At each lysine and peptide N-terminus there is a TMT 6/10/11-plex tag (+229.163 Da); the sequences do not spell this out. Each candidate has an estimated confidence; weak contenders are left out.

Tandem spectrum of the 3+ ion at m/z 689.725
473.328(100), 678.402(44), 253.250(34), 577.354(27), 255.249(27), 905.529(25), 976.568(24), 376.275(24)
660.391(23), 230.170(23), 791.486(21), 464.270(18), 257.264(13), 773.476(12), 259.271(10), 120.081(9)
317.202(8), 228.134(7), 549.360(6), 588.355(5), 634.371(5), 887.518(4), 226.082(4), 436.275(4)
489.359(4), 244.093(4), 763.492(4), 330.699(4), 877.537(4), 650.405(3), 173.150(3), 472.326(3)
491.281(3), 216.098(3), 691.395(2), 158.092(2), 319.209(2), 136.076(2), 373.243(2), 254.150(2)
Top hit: SFLTLNALNEFDPK (high)
Modifications: only the fixed ones
Elemental formula: C90[13C]8H153N19[15N]2O27
Calculated mass: 2066.1454 Da
Source protein: Eukaryotic translation initiation factor 3 subunit D (KIW84_030647, A0A9D4XPX7)
Location: 386-399
Observed mass: 2066.153 Da
Assigned peaks:
473.328(100) "y2", 678.402(44) "b4", 253.250(34) "?", 577.354(27) "b3", 255.249(27) "?", 905.529(25) "b6", 976.568(24) "b7", 376.275(24) "y1"
660.391(23) "b4-H2O", 230.170(23) "intact tag", 791.486(21) "b5", 464.270(18) "b2", 257.264(13) "?", 773.476(12) "b5-H2O", 259.271(10) "?", 120.081(9) "Imm-F"
317.202(8) "b1", 228.134(7) "LN internal", 549.360(6) "a3", 588.355(5) "y3", 634.371(5) "?", 887.518(4) "b6-H2O", 226.082(4) "NE-H2O internal", 436.275(4) "a2"
489.359(4) "?", 244.093(4) "NE internal", 763.492(4) "a5", 330.699(4) "?", 877.537(4) "a6", 650.405(3) "a4", 173.150(3) "?", 472.326(3) "?"
491.281(3) "?", 216.098(3) "NE-CO internal", 691.395(2) "?", 158.092(2) "?", 319.209(2) "?", 136.076(2) "?", 373.243(2) "?", 254.150(2) "?"

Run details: Sample species: Lathyrus oleraceus subsp. oleraceus. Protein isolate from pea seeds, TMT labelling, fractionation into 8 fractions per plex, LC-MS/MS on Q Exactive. Experimental condition: material: seed protein isolate. Digestion enzyme: trypsin. Spectrometer: Q Exactive.